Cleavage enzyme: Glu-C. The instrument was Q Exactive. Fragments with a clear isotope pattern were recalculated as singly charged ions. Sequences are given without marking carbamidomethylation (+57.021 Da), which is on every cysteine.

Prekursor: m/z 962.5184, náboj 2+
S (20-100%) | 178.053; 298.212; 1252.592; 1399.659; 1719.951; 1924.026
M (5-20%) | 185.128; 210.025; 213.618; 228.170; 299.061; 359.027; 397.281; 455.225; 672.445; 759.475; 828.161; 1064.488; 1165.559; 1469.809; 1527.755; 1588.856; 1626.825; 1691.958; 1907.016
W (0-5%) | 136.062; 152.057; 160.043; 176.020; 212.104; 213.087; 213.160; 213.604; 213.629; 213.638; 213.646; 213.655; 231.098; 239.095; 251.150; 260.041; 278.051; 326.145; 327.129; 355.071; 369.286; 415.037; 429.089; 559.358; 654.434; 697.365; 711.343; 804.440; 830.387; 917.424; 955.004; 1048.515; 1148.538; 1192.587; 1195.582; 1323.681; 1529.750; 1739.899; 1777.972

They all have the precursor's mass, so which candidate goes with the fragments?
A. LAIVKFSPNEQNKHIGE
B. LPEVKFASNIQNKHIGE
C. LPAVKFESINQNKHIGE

A (LAIVKFSPNEQNKHIGE). b and y ions matched: 15 for A, 4 for B and 4 for C.

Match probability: 0.99
Peak labels: {"455.225": "y4", "697.365": "y6", "1165.559": "y10", "1252.592": "y11", "1399.659": "y12", "1527.755": "y13", "1626.825": "y14", "1739.899": "y15", "185.128": "b2", "298.212": "b3", "397.281": "b4", "672.445": "b6", "759.475": "b7", "1469.809": "b13", "1719.951": "b15", "1148.538": "y10-17", "654.434": "b6-18", "1588.856": "b14-18", "369.286": "a4", "1691.958": "a15", "1924.026": "precursor", "212.104": "PN internal", "213.160": "IV internal", "228.170": "VK internal", "251.150": "HI internal", "711.343": "PNEQNK internal"}